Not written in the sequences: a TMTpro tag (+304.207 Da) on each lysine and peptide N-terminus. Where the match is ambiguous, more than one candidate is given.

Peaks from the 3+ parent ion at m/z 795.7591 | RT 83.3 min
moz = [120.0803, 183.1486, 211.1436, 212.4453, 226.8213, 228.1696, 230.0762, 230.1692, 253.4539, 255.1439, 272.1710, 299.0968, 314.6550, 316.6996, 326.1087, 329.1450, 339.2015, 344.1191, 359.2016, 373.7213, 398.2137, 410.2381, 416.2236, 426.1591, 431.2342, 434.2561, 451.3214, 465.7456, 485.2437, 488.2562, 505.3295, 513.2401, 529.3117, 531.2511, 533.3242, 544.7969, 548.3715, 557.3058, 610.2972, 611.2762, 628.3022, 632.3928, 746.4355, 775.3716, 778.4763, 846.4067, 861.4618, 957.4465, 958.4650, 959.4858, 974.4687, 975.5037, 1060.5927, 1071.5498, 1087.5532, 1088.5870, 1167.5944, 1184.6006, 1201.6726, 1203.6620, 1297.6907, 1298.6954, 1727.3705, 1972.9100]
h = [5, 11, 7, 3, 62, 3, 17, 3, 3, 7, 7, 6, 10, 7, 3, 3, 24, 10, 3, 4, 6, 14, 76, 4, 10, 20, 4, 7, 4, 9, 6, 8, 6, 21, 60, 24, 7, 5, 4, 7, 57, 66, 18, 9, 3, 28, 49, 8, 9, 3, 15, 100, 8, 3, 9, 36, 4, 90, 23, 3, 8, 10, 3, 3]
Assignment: EVVNDNILPLQAFPN[Deamidated]GSPR - very high, 99%
Mods: deamidation on N15
Chemical formula: C100[13C]7H170N26[15N]2O33
Theoretical neutral mass: 2384.2661 Da
Matched intensity: 81%
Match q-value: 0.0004
Measured neutral mass: 2384.255 Da
Order not fixed by the main ion series: P18-R19
Explained peaks: 120.0803: immonium F, 183.1486: int(LP-CO), 211.1436: int(LP), 230.0762: int(ND), 255.1439: y2-NH3, 272.1710: y2, 314.6550: y6++, 329.1450: int(VND), 339.2015: int(PLQ), 344.1191: int(NDN), 359.2016: y3, 398.2137: y4-H2O, 410.2381: int(PLQA), 416.2236: y4, 434.2561: b1, 505.3295: a2, 513.2401: y5-H2O, 531.2511: y5, 533.3242: b2, 557.3058: int(PLQAF), 610.2972: y6-H2O, 611.2762: y6-NH3, 628.3022: y6, 632.3928: b3, 746.4355: b4, 775.3716: y7, 846.4067: y8, 861.4618: b5, 957.4465: y9-NH3, 974.4687: y9, 975.5037: b6, 1060.5927: a7, 1087.5532: y10, 1088.5870: b7, 1184.6006: y11, 1201.6726: b8, 1297.6907: y12, 1298.6954: y12 isotope

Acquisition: Digestion: trypsin. Instrument = Orbitrap Fusion Lumos.